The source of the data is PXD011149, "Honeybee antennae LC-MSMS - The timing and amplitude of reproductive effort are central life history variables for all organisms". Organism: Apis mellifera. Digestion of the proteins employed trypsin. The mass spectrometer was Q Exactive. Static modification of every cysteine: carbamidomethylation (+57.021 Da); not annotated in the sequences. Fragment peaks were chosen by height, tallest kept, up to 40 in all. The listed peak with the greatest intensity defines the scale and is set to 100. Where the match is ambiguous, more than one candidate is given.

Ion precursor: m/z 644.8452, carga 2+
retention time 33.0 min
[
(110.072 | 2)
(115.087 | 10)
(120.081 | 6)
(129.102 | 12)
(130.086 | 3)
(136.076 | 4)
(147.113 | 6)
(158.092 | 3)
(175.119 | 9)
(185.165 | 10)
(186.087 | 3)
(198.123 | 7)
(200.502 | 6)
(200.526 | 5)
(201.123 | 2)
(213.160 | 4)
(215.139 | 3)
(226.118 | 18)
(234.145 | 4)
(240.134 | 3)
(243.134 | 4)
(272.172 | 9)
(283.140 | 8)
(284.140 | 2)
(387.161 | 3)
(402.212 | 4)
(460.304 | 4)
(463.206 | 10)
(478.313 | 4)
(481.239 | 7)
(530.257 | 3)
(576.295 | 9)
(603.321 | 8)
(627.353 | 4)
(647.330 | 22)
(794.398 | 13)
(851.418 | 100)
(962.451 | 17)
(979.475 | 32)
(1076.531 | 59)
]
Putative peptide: IVPQGFAIQCR, probability 99%
Modifications: only the fixed ones
Monoisotopic mass: 1287.6758 Da
Mass error: +0.1 ppm
Matched intensity: 76%
Protein: Pyruvate carboxylase (412876, A0A7M7H120)
Protein's organism: Apis mellifera
Precursor neutral mass: 1287.676 Da
Order not fixed by the main ion series: I1-V2, Q9-C10
Peaks accounted for:
m/z 120.081: Imm-F
m/z 158.092: y1-NH3
m/z 175.119: y1
m/z 185.165: a2
m/z 186.087: int(QG)
m/z 198.123: int(PQ-CO)
m/z 213.160: b2
m/z 226.118: int(PQ)
m/z 283.140: int(PQG)
m/z 463.206: y3
m/z 530.257: y9-NH3^2+
m/z 576.295: y4
m/z 647.330: y5
m/z 794.398: y6
m/z 851.418: y7
m/z 962.451: y8-NH3
m/z 979.475: y8
m/z 1076.531: y9